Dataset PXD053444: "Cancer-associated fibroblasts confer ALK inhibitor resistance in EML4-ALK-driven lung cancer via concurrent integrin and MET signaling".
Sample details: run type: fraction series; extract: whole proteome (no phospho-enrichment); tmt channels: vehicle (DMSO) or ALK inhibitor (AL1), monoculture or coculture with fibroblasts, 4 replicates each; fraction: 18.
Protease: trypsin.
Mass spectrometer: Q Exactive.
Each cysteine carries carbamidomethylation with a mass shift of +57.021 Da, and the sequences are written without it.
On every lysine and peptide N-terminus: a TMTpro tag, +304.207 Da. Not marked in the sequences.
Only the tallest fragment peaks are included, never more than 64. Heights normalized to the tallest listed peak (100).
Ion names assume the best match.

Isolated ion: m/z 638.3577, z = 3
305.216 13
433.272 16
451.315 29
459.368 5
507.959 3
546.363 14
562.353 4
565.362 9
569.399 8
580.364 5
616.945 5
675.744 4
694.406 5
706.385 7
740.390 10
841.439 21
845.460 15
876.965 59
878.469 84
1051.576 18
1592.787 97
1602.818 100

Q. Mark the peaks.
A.
m/z 305.216: cleaved tag
m/z 433.272: b1
m/z 451.315: y1
m/z 562.353: y2-H2O
m/z 580.364: y2
m/z 706.385: b3
m/z 740.390: y3
m/z 841.439: y4
m/z 845.460: b4-NH3
m/z 1051.576: y6

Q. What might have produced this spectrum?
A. QLCRPLTCEK
Confidence: very strong, 99%

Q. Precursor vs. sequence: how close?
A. The deviation from the calculated m/z of 638.3579 is -0.4 ppm.

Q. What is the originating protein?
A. Nucleolar protein 14 (NOP14, P78316), residues 748 to 757.

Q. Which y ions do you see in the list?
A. y1, y2, y3, y4 and y6.

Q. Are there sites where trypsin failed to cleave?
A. No missed cleavages.